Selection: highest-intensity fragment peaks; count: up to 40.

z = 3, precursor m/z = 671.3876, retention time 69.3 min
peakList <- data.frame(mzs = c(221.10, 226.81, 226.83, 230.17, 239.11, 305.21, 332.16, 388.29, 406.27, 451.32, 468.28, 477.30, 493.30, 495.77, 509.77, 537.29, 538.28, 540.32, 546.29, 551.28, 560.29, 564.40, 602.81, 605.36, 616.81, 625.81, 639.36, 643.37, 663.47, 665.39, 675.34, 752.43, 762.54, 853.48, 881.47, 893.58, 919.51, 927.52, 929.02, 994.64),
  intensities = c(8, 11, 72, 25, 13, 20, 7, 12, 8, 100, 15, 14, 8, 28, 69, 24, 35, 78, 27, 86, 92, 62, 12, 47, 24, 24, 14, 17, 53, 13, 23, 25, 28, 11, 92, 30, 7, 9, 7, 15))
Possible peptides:
1. (tmtpro)-TAQFEHTMVVLK(tmtpro) [0.99]
PTMs: a TMTpro tag on the N-terminus and a TMTpro tag on K12 | Monoisotopic mass: 2011.1422 Da | Share of listed intensity explained: 68% | Bond coverage: 11 of 11 | Protein's organism: Bdellovibrio bacteriovorus | Measured neutral mass: 2011.141 Da
Identified fragments: {"451.32": "y1", "564.40": "y2", "663.47": "y3", "762.54": "y4", "893.58": "y5", "994.64": "y6", "406.27": "b1", "477.30": "b2", "605.36": "b3", "752.43": "b4", "881.47": "b5", "509.77": "b6++", "560.29": "b7++", "625.81": "b8++", "675.34": "b9++", "551.28": "b7-H2O++", "616.81": "b8-H2O++", "665.39": "parent-H2O+++", "221.10": "internal HT-H2O", "239.11": "internal HT", "332.16": "internal TMV", "305.21": "tag ion"}

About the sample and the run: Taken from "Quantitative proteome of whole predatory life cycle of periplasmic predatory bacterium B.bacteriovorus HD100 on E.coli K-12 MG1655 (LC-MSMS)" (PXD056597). Biological source: Bdellovibrio bacteriovorus HD100. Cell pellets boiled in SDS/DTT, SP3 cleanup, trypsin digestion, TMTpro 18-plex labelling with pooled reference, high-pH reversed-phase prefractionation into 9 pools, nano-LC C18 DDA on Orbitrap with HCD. Experimental condition: strain: HD100 and K-12 MG1655; material: cell pellet; genotype: wild type; medium: Ca/HEPES buffer. Protein cleavage by trypsin. The instrument used was Orbitrap Fusion Lumos.